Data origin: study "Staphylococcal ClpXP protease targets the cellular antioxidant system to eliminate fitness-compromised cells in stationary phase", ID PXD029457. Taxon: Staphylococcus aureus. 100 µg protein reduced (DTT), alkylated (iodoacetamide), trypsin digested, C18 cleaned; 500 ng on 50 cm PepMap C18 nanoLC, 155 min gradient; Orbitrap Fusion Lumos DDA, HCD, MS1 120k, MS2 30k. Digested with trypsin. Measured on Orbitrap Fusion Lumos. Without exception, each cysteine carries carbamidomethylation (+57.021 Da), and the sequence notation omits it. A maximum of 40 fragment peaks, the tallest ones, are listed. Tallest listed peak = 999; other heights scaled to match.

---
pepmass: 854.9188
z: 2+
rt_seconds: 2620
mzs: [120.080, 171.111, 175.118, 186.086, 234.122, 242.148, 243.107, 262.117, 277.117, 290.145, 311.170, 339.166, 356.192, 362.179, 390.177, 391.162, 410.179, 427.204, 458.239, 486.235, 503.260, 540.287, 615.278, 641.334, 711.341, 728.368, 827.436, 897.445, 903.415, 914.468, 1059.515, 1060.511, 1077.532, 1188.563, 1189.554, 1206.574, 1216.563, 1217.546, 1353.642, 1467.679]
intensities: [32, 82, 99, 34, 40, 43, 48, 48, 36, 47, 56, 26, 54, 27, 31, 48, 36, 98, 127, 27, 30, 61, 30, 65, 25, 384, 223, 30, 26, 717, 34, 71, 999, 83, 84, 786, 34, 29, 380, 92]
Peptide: LGANFEYSVSTLHDR, 0.99
Formula: C75H113N21O25
Error: +0.8 ppm
Bonds covered: 13 of 14
Peaks accounted for:
m/z 120.080: immonium F
m/z 171.111: b2
m/z 175.118: y1
m/z 186.086: internal-AN
m/z 234.122: internal-NF-CO
m/z 242.148: b3
m/z 243.107: internal-GAN
m/z 262.117: internal-NF
m/z 277.117: internal-FE
m/z 290.145: y2
m/z 339.166: b4-NH3
m/z 356.192: b4
m/z 390.177: internal-GANF
m/z 391.162: internal-NFE
m/z 410.179: y3-NH3
m/z 427.204: y3
m/z 486.235: b5-NH3
m/z 503.260: b5
m/z 540.287: y4
m/z 615.278: b6-NH3
m/z 641.334: y5
m/z 711.341: y6-NH3
m/z 728.368: y6
m/z 827.436: y7
m/z 897.445: y8-NH3
m/z 914.468: y8
m/z 1059.515: y9-H2O
m/z 1060.511: y9-NH3
m/z 1077.532: y9
m/z 1188.563: y10-H2O
m/z 1189.554: y10-NH3
m/z 1206.574: y10
m/z 1353.642: y11
m/z 1467.679: y12